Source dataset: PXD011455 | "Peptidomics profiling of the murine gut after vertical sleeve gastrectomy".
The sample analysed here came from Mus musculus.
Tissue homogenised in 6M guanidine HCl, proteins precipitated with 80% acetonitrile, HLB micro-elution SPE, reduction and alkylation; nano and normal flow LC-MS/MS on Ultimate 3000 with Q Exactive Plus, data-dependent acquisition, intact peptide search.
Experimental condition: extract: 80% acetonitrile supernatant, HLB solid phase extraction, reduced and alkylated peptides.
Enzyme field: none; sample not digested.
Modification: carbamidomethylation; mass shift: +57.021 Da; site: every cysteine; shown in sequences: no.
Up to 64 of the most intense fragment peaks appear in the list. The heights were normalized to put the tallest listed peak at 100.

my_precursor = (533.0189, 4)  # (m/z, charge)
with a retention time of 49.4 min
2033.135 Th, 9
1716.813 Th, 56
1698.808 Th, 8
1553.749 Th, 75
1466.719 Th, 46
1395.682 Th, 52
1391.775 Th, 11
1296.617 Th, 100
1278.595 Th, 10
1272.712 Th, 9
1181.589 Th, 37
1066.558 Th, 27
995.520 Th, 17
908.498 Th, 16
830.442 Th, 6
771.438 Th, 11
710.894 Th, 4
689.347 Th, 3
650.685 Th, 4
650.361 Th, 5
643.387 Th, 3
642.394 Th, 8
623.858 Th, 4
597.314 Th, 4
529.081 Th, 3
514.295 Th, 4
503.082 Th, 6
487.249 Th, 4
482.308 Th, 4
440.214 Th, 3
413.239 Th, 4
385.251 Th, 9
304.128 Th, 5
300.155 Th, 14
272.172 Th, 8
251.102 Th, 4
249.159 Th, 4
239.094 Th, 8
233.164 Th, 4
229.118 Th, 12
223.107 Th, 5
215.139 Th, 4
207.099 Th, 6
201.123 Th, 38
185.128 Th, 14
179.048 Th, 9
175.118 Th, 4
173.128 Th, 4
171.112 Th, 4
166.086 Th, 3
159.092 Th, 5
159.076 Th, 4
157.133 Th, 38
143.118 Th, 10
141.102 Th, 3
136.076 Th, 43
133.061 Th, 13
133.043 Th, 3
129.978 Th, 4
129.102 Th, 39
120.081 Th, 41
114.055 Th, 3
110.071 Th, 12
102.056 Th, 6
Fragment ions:
m/z 175.118: y1+
m/z 272.172: y2+
m/z 385.251: y3+
m/z 514.295: y4+
m/z 642.394: y5+
m/z 771.438: y6+
m/z 908.498: y7+
m/z 995.520: y8+
m/z 1066.558: y9+
m/z 1181.589: y10+
m/z 1296.617: y11+
m/z 1395.682: y12+
m/z 1466.719: y13+
m/z 1553.749: y14+
m/z 1716.813: y15+
m/z 185.128: b2+
m/z 300.155: b3+
m/z 413.239: b4+
m/z 1278.595: y11-H2O+
m/z 689.347: y12-H2O++
m/z 1698.808: y15-H2O+
m/z 157.133: a2+
m/z 143.118: int(AV-CO)
m/z 159.076: int(SA)
m/z 171.112: int(AV)
m/z 201.123: int(LD-CO)
m/z 223.107: int(YS-CO)
m/z 229.118: int(LD)
m/z 251.102: int(YS)
m/z 102.056: immonium E
m/z 110.071: immonium H
m/z 136.076: immonium Y
Leading candidate: ALDIYSAVDDASHEKELPR (0.99)
Modifications: none
Calculated mass: 2128.0437 Da
Mass error: +1.3 ppm
Explained intensity: 75%
Bonds covered: 17 of 18
Source protein: Cocaine- and amphetamine-regulated transcript protein (Cartpt, P56388)
Position in protein: 37-55
Taxon: Mus musculus